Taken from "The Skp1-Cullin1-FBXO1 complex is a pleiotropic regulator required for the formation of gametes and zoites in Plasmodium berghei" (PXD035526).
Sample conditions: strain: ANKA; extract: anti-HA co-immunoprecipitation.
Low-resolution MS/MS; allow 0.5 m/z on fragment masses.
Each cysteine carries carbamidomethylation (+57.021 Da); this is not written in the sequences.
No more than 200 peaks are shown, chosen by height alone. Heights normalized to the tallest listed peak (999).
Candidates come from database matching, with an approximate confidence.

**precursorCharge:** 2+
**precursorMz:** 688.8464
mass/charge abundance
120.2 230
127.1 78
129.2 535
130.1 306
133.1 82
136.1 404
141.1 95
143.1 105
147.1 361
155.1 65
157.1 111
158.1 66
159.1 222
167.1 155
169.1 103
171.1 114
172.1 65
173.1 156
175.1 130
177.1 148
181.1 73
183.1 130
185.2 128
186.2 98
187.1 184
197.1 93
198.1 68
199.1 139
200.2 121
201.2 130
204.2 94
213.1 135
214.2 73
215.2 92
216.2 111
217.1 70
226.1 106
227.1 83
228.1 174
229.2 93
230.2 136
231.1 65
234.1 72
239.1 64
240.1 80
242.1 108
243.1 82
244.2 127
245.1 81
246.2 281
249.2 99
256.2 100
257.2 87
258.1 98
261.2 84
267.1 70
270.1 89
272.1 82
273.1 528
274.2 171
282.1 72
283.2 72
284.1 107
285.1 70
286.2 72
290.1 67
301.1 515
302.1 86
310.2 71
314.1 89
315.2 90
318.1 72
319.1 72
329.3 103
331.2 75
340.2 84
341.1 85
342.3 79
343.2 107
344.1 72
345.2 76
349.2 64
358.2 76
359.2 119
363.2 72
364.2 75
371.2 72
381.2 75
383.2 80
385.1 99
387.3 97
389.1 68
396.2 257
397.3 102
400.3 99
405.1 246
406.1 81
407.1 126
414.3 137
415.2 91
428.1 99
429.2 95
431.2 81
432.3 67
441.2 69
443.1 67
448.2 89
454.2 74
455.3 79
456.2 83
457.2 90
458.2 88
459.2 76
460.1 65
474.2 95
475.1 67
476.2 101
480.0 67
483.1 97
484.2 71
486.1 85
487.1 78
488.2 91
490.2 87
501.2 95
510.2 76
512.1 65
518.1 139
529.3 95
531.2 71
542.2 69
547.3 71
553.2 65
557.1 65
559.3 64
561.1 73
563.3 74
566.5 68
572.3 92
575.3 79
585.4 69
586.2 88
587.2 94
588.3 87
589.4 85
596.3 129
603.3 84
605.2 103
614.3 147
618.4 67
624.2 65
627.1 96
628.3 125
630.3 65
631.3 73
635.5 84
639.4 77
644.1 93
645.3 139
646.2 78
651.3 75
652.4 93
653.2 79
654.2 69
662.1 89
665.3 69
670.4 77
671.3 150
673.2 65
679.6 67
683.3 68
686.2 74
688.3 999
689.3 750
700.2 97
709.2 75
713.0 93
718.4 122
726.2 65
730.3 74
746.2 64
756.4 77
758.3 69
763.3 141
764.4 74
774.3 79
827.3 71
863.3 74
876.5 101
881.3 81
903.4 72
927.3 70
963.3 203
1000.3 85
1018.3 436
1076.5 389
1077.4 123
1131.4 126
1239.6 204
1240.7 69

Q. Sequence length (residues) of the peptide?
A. A total of 11 residues.

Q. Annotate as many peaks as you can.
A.
mz,ion
147.1,y(1)
246.2,y(2)
359.2,y(3)
474.2,y(4)
603.3,y(5)
763.3,y(6)
963.3,y(8)
1076.5,y(9)
1239.6,y(10)
301.1,b(2)
414.3,b(3)
501.2,b(4)
614.3,b(5)
774.3,b(6)
903.4,b(7)
1018.3,b(8)
1131.4,b(9)
228.1,y(2)-H2O
396.2,b(3)-H2O
483.1,b(4)-H2O
596.3,b(5)-H2O
1000.3,b(8)-H2O
273.1,a(2)
136.1,Y immonium
764.4,y(6) isotope
1077.4,y(9) isotope
1240.7,y(10) isotope

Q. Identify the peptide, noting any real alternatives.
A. HYLSICEDIVK - almost certain

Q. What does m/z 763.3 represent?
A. Peak at m/z 763.3, assigned y(6): the last 6 residues (CEDIVK), charge 1+.

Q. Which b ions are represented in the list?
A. b2, b3, b4, b5, b6, b7, b8 and b9.